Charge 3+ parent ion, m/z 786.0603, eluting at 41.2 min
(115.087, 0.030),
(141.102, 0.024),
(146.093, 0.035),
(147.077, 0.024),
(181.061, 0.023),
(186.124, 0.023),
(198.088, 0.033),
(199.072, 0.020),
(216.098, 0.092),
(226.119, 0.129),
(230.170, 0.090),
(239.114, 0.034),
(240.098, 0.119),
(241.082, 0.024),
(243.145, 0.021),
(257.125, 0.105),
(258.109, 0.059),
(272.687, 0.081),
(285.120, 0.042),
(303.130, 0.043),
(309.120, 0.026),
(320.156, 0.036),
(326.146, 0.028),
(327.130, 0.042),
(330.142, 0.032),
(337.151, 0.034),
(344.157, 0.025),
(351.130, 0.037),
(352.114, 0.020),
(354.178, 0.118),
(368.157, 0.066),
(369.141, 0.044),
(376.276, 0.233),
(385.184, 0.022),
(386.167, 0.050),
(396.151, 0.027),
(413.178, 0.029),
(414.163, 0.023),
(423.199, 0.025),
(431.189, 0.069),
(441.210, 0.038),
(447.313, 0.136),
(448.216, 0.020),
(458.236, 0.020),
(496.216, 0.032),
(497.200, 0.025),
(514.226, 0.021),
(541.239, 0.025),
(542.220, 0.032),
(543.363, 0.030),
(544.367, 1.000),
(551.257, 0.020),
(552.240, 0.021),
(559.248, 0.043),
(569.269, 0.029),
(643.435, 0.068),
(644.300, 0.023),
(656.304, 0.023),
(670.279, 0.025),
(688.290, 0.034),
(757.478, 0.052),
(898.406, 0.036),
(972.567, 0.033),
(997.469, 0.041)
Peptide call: SSQQQEQPQQSQSQNVPAK(tmt) (confident, 98%)
Precursor mass error: -1.1 ppm; Protein: Krueppel homolog 2 (Kr-h2, Q9V447); Position in protein: 22-40; Protein's organism: Drosophila melanogaster
What each peak is: 544.367 = y3, 376.276 = y1, 447.313 = y2, 226.119 = internal-QP, 240.098 = internal-QE-H2O, 354.178 = internal-QPQ, 257.125 = internal-QQ, 216.098 = internal-SQ, 230.170 = intact tag, 272.687 = y3 2+, 431.189 = b4, 643.435 = y4, 368.157 = internal-QQE-H2O, 258.109 = internal-QE, 757.478 = y5, 386.167 = internal-QQE, 303.130 = b3, 559.248 = b5, 285.120 = b3-H2O, 441.210 = internal-PQQS, 688.290 = b6, 972.567 = y7, 198.088 = internal-SQ-H2O, 330.142 = internal-SQN, 542.220 = b5-NH3, 569.269 = internal-PQQSQ, 413.178 = b4-H2O, 326.146 = internal-SQQ-H2O, 541.239 = b5-H2O, 344.157 = internal-SQQ, 670.279 = b6-H2O, 147.077 = a2, 656.304 = internal-PQQSQS, 414.163 = b4-NH3, 385.184 = internal-QQQ, 514.226 = internal-QQQE

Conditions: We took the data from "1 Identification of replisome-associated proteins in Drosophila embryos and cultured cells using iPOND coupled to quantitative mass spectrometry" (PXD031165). The sample was obtained from Drosophila melanogaster. EdU pulse (about 10 min) or thymidine chase (30 min), formaldehyde fixation, click biotinylation, streptavidin capture; trypsin digestion, TMT10plex labelling, MudPIT LC-MS/MS on Exploris 480 (embryos) or Q Exactive HF (S2 cells), Proteome Discoverer search results. Experimental condition: extract: iPOND streptavidin pull-down of EdU-labelled nascent chromatin; multiplexed conditions: EdU pulse and thymidine chase replicates. Proteolytic enzyme: trypsin. Precursors were fragmented using HCD.